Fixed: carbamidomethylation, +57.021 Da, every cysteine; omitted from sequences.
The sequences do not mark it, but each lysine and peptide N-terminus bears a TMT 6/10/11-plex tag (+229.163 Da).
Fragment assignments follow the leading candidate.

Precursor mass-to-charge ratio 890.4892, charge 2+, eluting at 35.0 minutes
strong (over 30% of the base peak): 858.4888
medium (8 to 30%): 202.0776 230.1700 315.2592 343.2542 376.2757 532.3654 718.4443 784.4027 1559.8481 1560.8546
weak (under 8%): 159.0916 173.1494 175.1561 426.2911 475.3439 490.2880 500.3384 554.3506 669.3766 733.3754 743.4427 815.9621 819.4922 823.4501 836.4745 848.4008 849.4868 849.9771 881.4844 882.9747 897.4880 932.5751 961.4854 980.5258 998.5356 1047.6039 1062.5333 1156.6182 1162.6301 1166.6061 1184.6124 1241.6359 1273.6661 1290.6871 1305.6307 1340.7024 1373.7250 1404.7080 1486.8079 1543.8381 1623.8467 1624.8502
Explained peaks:
159.0916	imm(W)
230.1700	whole tag
315.2592	a1
343.2542	b1
376.2757	y1
426.2911	b2-CH4SO
475.3439	y2
490.2880	b2
532.3654	y3
554.3506	b3-CH4SO
669.3766	b4-CH4SO
718.4443	y4
733.3754	b4
784.4027	b5-CH4SO
819.4922	y5
848.4008	b5
858.4888	prec-CH4SO++
881.4844	prec-H2O++
897.4880	b6-CH4SO
932.5751	y6
961.4854	b6
998.5356	b7-CH4SO
1047.6039	y7
1062.5333	b7
1162.6301	y8
1184.6124	b8-CH4SO
1241.6359	b9-CH4SO
1273.6661	y9-NH3
1290.6871	y9
1305.6307	b9
1340.7024	b10-CH4SO
1373.7250	y10-CH4SO
1404.7080	b10
Peptide candidates:
* LM(+15.99)QDDITWGVK (0.99)
Modified residues: oxidation on M2 | Molecular formula: C74[13C]8H132N16[15N]2O23S | Precursor mass error: -0.2 ppm | Bonds covered: 10 of 10 | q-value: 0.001

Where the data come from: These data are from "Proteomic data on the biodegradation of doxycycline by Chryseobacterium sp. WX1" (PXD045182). The analysed material came from Chryseobacterium sp. P567. Recorded for this sample: strain: WX1; material: cells; time: 24 h; medium: doxycycline degradation medium. The protease here was trypsin. Fragment spectra were generated by HCD and measured on Orbitrap Exploris 480.